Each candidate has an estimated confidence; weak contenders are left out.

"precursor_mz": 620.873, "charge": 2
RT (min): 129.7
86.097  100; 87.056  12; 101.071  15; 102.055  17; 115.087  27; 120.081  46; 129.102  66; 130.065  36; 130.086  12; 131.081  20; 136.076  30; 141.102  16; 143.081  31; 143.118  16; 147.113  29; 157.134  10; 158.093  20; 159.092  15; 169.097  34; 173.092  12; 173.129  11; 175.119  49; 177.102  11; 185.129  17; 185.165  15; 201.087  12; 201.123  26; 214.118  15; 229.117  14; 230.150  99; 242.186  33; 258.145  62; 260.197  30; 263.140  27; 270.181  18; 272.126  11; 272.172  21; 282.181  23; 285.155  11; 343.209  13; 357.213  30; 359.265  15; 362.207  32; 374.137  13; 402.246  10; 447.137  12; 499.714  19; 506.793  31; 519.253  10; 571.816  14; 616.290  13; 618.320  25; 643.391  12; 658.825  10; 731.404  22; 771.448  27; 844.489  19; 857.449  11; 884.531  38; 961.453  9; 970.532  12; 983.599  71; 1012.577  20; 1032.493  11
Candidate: [Carbamidomethyl]-TVVIQQLGAVR
Assignment confidence: 0.35
Peak annotations:
86.097  100 "L/I immonium"; 87.056  12 "unknown"; 101.071  15 "Q immonium"; 102.055  17 "unknown"; 115.087  27 "unknown"; 120.081  46 "unknown"; 129.102  66 "unknown"; 130.065  36 "unknown"; 130.086  12 "unknown"; 131.081  20 "a1"; 136.076  30 "unknown"; 141.102  16 "unknown"; 143.081  31 "unknown"; 143.118  16 "unknown"; 147.113  29 "unknown"; 157.134  10 "unknown"; 158.093  20 "y1-NH3"; 159.092  15 "unknown"; 169.097  34 "unknown"; 173.092  12 "unknown"; 173.129  11 "unknown"; 175.119  49 "y1"; 177.102  11 "unknown"; 185.129  17 "unknown"; 185.165  15 "unknown"; 201.087  12 "unknown"; 201.123  26 "unknown"; 214.118  15 "unknown"; 229.117  14 "unknown"; 230.150  99 "a2"; 242.186  33 "unknown"; 258.145  62 "b2"; 260.197  30 "unknown"; 263.140  27 "unknown"; 270.181  18 "unknown"; 272.126  11 "unknown"; 272.172  21 "unknown"; 282.181  23 "unknown"; 285.155  11 "unknown"; 343.209  13 "unknown"; 357.213  30 "b3"; 359.265  15 "unknown"; 362.207  32 "unknown"; 374.137  13 "unknown"; 402.246  10 "y4"; 447.137  12 "unknown"; 499.714  19 "unknown"; 506.793  31 "unknown"; 519.253  10 "unknown"; 571.816  14 "unknown"; 616.290  13 "unknown"; 618.320  25 "unknown"; 643.391  12 "y6"; 658.825  10 "unknown"; 731.404  22 "unknown"; 771.448  27 "y7"; 844.489  19 "unknown"; 857.449  11 "unknown"; 884.531  38 "y8"; 961.453  9 "unknown"; 970.532  12 "unknown"; 983.599  71 "y9"; 1012.577  20 "unknown"; 1032.493  11 "unknown"

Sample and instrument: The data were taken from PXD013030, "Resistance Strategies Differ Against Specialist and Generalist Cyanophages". Protein cleavage by trypsin. MS2 spectra: HCD, acquired on Q Exactive.